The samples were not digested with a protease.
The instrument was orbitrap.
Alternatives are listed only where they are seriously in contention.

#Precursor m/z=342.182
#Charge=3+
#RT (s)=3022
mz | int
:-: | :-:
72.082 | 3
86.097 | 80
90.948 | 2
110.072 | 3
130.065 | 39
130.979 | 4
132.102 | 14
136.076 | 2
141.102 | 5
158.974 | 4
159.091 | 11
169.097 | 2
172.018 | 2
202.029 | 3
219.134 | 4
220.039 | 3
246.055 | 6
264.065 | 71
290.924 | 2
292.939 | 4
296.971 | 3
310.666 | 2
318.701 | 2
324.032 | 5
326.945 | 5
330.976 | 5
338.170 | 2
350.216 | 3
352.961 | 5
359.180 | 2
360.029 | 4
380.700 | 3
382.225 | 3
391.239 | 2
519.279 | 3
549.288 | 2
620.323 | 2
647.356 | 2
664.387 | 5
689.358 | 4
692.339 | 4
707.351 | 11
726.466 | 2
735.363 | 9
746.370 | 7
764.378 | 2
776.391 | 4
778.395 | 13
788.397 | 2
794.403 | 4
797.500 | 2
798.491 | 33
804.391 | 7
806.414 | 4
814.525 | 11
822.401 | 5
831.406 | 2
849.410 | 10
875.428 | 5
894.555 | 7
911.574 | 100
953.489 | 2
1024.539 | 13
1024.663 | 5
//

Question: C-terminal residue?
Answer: Residue: leucine or isoleucine (L/I).

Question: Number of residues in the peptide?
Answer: It has 9 residues.

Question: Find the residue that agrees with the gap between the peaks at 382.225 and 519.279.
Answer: Here the gap is 137.054, a match for histidine (H) with its residue mass of 137.059.

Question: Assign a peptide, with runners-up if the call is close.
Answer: APGRHTWSL (near certain, 99%)

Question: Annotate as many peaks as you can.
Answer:
mz,ion
86.097,L/I immonium
132.102,y1
1024.539,precursor
159.091,W immonium
875.428,b8-H2O
141.102,a2
219.134,y2
806.414,b7
519.279,b5
110.072,H immonium
382.225,b4
549.288,int PGRHT
953.489,y8
788.397,b7-H2O
169.097,b2
310.666,b6++
620.323,b6